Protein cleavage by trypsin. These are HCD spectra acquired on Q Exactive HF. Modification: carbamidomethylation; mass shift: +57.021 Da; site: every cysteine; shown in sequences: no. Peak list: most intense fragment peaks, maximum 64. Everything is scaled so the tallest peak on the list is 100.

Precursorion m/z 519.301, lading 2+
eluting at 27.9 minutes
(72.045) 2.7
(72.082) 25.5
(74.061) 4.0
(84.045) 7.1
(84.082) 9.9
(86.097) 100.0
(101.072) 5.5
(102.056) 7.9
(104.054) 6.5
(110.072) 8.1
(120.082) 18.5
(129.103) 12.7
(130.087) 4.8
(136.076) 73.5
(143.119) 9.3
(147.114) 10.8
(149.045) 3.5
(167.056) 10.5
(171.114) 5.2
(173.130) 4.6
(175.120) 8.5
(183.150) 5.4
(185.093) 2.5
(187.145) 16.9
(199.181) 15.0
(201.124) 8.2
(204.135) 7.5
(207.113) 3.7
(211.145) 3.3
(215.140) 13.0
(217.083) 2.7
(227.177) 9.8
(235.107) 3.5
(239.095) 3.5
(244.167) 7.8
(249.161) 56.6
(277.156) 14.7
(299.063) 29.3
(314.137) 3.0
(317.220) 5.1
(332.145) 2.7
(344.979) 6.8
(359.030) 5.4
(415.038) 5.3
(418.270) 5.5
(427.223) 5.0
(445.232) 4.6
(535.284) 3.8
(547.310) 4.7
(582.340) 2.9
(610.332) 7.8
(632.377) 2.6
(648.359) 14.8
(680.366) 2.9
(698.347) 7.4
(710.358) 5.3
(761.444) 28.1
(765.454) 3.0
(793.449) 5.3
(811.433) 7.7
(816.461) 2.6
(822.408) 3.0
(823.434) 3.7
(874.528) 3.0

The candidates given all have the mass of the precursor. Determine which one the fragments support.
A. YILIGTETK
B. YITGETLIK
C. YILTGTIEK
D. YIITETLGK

Answer: D
b and y ions matched to peaks: 5 for A, 4 for B, 6 for C and 9 for D.

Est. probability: 99%
Fragment annotation:
m/z 147.114: y1+
m/z 204.135: y2+
m/z 317.220: y3+
m/z 418.270: y4+
m/z 547.310: y5+
m/z 648.359: y6+
m/z 761.444: y7+
m/z 874.528: y8+
m/z 277.156: b2+
m/z 129.103: y1-H2O+
m/z 130.087: y1-NH3+
m/z 201.124: y4-NH3++
m/z 816.461: b7-H2O+
m/z 249.161: a2+
m/z 143.119: int(LG-CO)
m/z 171.114: int(LG)
m/z 187.145: int(IT-CO)
m/z 199.181: int(II-CO)
m/z 215.140: int(IT)
m/z 227.177: int(II)
m/z 314.137: int(TET-H2O)
m/z 332.145: int(TET)
m/z 445.232: int(ITET)
m/z 74.061: immonium T
m/z 84.045: immonium E-H2O
m/z 84.082: immonium K-NH3
m/z 86.097: immonium L/I
m/z 102.056: immonium E
m/z 136.076: immonium Y